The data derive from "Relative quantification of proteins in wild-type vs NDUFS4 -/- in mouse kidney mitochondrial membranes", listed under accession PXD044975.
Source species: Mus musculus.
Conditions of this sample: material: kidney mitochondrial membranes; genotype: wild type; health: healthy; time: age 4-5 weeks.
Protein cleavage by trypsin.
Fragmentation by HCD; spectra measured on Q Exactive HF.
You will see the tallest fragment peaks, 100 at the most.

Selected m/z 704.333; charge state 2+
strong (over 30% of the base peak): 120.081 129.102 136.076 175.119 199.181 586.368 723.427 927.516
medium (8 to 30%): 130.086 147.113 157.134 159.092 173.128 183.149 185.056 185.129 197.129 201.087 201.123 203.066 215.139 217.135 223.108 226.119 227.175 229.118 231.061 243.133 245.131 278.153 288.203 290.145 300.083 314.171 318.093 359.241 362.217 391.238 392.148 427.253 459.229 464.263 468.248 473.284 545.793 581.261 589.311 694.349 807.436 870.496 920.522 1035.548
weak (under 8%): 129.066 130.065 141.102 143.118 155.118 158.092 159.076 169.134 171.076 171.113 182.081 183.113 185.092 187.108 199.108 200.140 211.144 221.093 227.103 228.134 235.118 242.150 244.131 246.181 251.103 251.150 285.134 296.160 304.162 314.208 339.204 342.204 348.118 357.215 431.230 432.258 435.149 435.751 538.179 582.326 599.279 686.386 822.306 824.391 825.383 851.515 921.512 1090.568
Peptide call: DDSYGFHLNAIR (99%)
Mods: none; Molecular formula: C62H90N18O20; Monoisotopic mass: 1406.6579 Da; Explained intensity: 39%; Protein: Na(+)/H(+) exchange regulatory cofactor NHE-RF3 (Pdzk1, Q9JIL4); Location: 385-396; Neutral mass: 1406.651 Da; Peptide ends: one end was not made by the enzyme
Peak identities: 136.076 [Imm-Y] | 175.119 [y1+] | 927.516 [y8+] | 120.081 [Imm-F] | 723.427 [y6+] | 586.368 [y5+] | 473.284 [y4+] | 231.061 [b2+] | 362.217 [y6++] | 300.083 [b3-H2O+] | 464.263 [y8++] | 318.093 [b3+] | 870.496 [y7+] | 589.311 [y10++] | 203.066 [a2+] | 545.793 [y9++] | 288.203 [y2+] | 359.241 [y3+] | 158.092 [y1-NH3+] | 435.751 [y7++] | 822.306 [b7+] | 538.179 [b5+]